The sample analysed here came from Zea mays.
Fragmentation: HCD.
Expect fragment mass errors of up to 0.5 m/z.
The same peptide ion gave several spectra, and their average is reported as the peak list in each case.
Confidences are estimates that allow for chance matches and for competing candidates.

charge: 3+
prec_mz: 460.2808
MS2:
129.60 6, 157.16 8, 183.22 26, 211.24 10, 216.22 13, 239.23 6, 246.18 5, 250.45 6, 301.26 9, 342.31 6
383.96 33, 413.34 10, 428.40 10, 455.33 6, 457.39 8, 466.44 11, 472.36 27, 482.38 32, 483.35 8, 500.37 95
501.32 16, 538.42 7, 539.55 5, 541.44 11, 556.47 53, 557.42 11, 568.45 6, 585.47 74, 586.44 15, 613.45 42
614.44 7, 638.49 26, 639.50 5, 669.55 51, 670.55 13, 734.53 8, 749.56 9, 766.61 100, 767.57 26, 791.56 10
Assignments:
| m/z | ion |
|---|---|
| 301.26 | y3 |
| 457.39 | y4 |
| 556.47 | y5 |
| 669.55 | y6 |
| 766.61 | y7 |
| 383.96 | y7^2 |
| 342.31 | b3 |
| 413.34 | b4 |
| 500.37 | b5 |
| 613.45 | b6 |
| 538.42 | y5-H2O |
| 749.56 | y7-NH3 |
| 482.38 | b5-H2O |
| 472.36 | a5 |
| 501.32 | b5+i |
| 557.42 | y5+i |
| 614.44 | b6+i |
| 670.55 | y6+i |
| 767.57 | y7+i |
Rank 1: RQGASIPLVRPGK
P(correct): 99%
PTMs: none; Chemical formula: C60H107N21O16; Share of listed intensity explained: 67%; Bond coverage: 8 of 12; Taxon: Zea mays; Residues whose order the peaks leave open: R1-G3, P11-K13